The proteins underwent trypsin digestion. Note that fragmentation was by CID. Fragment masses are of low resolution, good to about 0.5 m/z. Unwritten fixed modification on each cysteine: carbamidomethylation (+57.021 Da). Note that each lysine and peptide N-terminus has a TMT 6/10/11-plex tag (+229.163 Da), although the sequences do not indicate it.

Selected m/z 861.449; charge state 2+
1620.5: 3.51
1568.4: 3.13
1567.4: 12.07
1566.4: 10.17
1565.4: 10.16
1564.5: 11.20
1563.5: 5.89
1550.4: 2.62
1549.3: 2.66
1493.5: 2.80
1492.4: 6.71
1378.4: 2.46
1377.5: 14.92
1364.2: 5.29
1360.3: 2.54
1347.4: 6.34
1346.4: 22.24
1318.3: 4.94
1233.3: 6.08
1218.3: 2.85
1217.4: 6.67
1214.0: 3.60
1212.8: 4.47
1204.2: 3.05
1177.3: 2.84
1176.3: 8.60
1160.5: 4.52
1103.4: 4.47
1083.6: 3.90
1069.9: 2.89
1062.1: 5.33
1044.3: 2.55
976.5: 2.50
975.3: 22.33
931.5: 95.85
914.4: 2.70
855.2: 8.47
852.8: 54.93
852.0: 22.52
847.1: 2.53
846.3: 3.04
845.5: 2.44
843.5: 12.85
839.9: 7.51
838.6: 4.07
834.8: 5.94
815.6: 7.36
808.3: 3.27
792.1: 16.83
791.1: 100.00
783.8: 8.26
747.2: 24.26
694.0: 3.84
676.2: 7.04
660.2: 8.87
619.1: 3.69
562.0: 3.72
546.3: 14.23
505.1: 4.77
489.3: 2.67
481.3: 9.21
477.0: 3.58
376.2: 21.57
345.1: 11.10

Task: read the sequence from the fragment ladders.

For precursor m/z 861.449 and charge 2+: neutral mass 1720.883 Da.

y fragments, read from the C-terminus, starting with one water and one proton (19.018):
y1 376.2: +357.2 = K(+229.16)
y2 489.3: +113.1 = L/I
y3 546.3: +57.0 = G
y4 660.2: +113.9 = N
y5 747.2: +87.0 = S
y7 931.5: +184.3 = possibly A + L/I, or P + S (order not shown)
y9 1103.4: +171.9 = possibly A + T, or D + G (order not shown)
y10 1160.5: +57.1 = G
y11 1217.4: +56.9 = G
y12 1377.5: +160.1 = C(+57.02)
MH+ minus the last y ion: 344.4 = D with the terminal +229.16

b ions in order from the N-terminus, measured from a proton (1.007):
b1 345.1: +344.1 = D with the terminal +229.16
b2 505.1: +160.0 = C(+57.02)
b3 562.0: +56.9 = G
b4 619.1: +57.1 = G
b5 676.2: +57.1 = G
b6 791.1: +114.9 = D
b8 975.3: +184.2 = possibly A + L/I, or P + S (order not shown)
b10 1176.3: +201.0 = possibly N + S (order not shown)
b11 1233.3: +57.0 = G
b12 1346.4: +113.1 = L/I
From the last b ion up to MH+ less water: 357.5 = K(+229.16)

These steps get as far as DCGGGD<gap 184.2>SNGLK, leaving the gaps open. Each L may be isoleucine.

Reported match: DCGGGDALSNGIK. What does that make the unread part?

184.2 Da is AL, whose residues add up to 184.121.
Total: 1720.882 Da calculated, 1720.883 Da from the precursor.

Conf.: almost certain
What each peak is:
b1: 345.1
y1: 376.2
a2: 477.0
y2: 489.3
b2: 505.1
y3: 546.3
b3: 562.0
b4: 619.1
y4: 660.2
b5: 676.2
y5: 747.2
b6: 791.1
b6 M+1: 792.1
precursor-H2O++: 852.0
y7-NH3: 914.4
y7: 931.5
b8: 975.3
b9-H2O: 1044.3
y9: 1103.4
y10: 1160.5
b10: 1176.3
b10 M+1: 1177.3
y11: 1217.4
y11 M+1: 1218.3
b11: 1233.3
b12: 1346.4
b12 M+1: 1347.4
y12: 1377.5
y12 M+1: 1378.4